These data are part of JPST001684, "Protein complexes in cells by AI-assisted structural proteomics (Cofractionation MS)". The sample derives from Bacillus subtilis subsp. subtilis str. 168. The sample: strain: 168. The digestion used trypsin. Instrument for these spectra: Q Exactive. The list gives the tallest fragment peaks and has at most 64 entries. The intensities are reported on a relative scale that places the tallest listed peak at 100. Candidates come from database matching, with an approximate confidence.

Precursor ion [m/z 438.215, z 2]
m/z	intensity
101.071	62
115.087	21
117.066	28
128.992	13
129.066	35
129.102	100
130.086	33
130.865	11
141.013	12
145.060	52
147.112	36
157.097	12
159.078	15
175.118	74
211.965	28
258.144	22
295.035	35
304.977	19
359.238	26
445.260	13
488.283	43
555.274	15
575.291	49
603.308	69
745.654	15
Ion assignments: 175.118: y_1, 359.238: y_3, 488.283: y_4, 603.308: y_5, 145.060: b_2, 117.066: a_2, 101.071: imm(Q)
Top hit: SGQDEAIR
Est. probability: 98%
Competing matches: none close
Elemental formula: C34H58N12O15
Theoretical neutral mass: 874.4145 Da
Bonds covered: 5 of 7
Protein: ATP-dependent DNA helicase RecQ (recQ, O34748)
Position in protein: 20-27
Protein's organism: Bacillus subtilis